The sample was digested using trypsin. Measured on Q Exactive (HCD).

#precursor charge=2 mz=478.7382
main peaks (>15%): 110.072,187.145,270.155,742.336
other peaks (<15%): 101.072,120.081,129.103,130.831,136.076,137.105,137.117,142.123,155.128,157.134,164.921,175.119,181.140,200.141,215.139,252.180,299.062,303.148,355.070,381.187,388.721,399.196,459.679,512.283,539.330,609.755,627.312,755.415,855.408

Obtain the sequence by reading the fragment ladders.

The 2+ precursor at m/z 478.7382 corresponds to a neutral mass of 955.462 Da.

Starting from water plus a proton (19.018), the y series reads from the C-terminus:
y1 155.128: +136.110 = K(+8.01)
y2 270.155: +115.027 = D
y3 399.196: +129.041 = E
y4 512.283: +113.087 = L/I
y5 627.312: +115.029 = D
y6 742.336: +115.024 = D
y7 855.408: +113.072 = L/I
Spacing between the final y ion and MH+: 101.06 = T

Answer: the peptide is TIDDLEDK(+8.01), with calculated mass 955.459 Da. The masses do not tell L from I, so that choice is not read from the ladders.

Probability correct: 99%
Peaks accounted for:
155.128,y1 +K(+8.01)
270.155,y2 +D
399.196,y3 +E
512.283,y4 +L
627.312,y5 +D
742.336,y6 +D
855.408,y7 +I
215.139,b2 +TI
137.117,y1-H2O
381.187,y3-H2O
187.145,a2